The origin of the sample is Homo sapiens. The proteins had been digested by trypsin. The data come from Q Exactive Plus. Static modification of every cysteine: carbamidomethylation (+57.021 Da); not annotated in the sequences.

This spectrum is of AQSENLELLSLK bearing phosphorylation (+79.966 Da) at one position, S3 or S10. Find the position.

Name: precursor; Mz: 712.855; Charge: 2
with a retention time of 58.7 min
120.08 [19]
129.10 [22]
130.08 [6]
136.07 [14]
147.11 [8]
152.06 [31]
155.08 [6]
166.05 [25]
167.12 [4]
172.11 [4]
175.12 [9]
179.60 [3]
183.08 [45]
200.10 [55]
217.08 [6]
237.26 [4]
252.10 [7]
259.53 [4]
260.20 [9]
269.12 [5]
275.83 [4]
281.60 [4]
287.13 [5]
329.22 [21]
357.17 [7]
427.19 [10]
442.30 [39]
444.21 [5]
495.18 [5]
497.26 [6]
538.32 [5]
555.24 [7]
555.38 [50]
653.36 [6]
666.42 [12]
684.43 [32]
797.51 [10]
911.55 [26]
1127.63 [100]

Localized to S10: AQSENLELLS(ph)LK. Checked against b3 at 287.13, y3 at 427.19 and y5 at 653.36: S10 fits, no fit for S3.

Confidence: secure, 99%
Fragment annotation: {"y1-H2O": 129.10, "y1-NH3": 130.08, "y1": 147.11, "a2": 172.11, "b2-NH3": 183.08, "b2": 200.10, "internal-SE": 217.08, "y2": 260.20, "b3-H2O": 269.12, "b3": 287.13, "y3-H3PO4": 329.22, "internal-ENL": 357.17, "y3": 427.19, "y4-H3PO4": 442.30, "internal-SENL": 444.21, "y5-H3PO4": 555.38, "y5": 653.36, "y6-H3PO4": 684.43, "y7-H3PO4": 797.51, "y8-H3PO4": 911.55, "y10-H3PO4": 1127.63}